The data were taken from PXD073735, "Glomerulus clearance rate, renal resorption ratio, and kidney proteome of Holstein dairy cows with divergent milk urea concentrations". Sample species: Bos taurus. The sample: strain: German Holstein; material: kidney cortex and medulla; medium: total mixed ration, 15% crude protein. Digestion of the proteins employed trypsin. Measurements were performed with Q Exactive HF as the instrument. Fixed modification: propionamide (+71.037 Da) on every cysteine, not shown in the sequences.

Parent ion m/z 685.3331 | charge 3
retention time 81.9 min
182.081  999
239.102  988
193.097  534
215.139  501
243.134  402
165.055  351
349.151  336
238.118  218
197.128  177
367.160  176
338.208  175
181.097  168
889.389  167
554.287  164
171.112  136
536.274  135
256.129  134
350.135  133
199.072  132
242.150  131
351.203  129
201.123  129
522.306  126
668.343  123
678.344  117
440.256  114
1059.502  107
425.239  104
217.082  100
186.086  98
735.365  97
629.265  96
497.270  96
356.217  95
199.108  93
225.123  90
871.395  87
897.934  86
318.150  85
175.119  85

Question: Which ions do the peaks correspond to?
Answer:
* 182.081 = y1
* 239.102 = y2
* 367.160 = y3
* 678.344 = y6
* 735.365 = y7
* 243.134 = b2
* 356.217 = b3
* 889.389 = b8
* 1059.502 = b10
* 349.151 = y3-H2O
* 350.135 = y3-NH3
* 225.123 = b2-H2O
* 338.208 = b3-H2O
* 425.239 = b4-H2O
* 554.287 = b5-H2O
* 871.395 = b8-H2O
* 215.139 = a2
* 171.112 = LG internal
* 181.097 = PT-H2O internal
* 186.086 = QG internal
* 199.072 = SE-H2O internal
* 199.108 = PT internal
* 201.123 = IS internal
* 217.082 = SE internal
* 238.118 = GPT-H2O internal
* 242.150 = IQ internal
* 256.129 = GPT internal
* 318.150 = LGM(ox) internal
* 497.270 = PTIQG internal

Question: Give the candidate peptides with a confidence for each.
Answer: EIISEMGELGM(ox)LGPTIQGY
Assignment confidence: 99%

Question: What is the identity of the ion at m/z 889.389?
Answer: Peak m/z 889.389 -> b8: the first 8 residues (EIISEMGE), charge 1+.

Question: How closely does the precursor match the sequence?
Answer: The calculated value is m/z 685.3322, and the resulting error is +1.3 ppm.

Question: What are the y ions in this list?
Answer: y1, y2, y3, y6 and y7.